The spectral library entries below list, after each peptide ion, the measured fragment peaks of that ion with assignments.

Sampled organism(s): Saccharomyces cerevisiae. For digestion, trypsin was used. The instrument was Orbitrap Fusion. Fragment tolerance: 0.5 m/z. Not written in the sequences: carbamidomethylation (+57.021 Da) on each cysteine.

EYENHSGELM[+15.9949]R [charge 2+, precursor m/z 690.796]
```
* 262.1 ... 1
* 291.0 ... 2
* 293.0 ... 8 "b2"
* 294.0 ... 4
* 295.0 ... 4
* 307.0 ... 6
* 308.0 ... 2
* 309.0 ... 2
* 322.3 ... 2
* 358.1 ... 1
* 359.1 ... 2
* 360.2 ... 1
* 421.1 ... 6
* 422.1 ... 4
* 423.1 ... 4
* 435.0 ... 6 "y3"
* 449.1 ... 9
* 470.1 ... 3
* 472.1 ... 3
* 488.2 ... 2
* 505.1 ... 3
* 506.1 ... 4
* 541.0 ... 5
* 545.0 ... 5
* 559.0 ... 11
* 562.2 ... 8
* 563.0 ... 11
* 576.1 ... 13
* 577.1 ... 36
* 638.0 ... 100
* 638.9 ... 9
* 655.1 ... 9 "b5-18"
* 656.2 ... 7
* 672.2 ... 25
* 673.1 ... 63 "b5"
* 674.2 ... 10 "b5 iso1"
* 681.6 ... 8 "parent-18(2+)"
* 708.8 ... 11
* 726.8 ... 2
* 889.3 ... 1
```
Estimated probability: 98%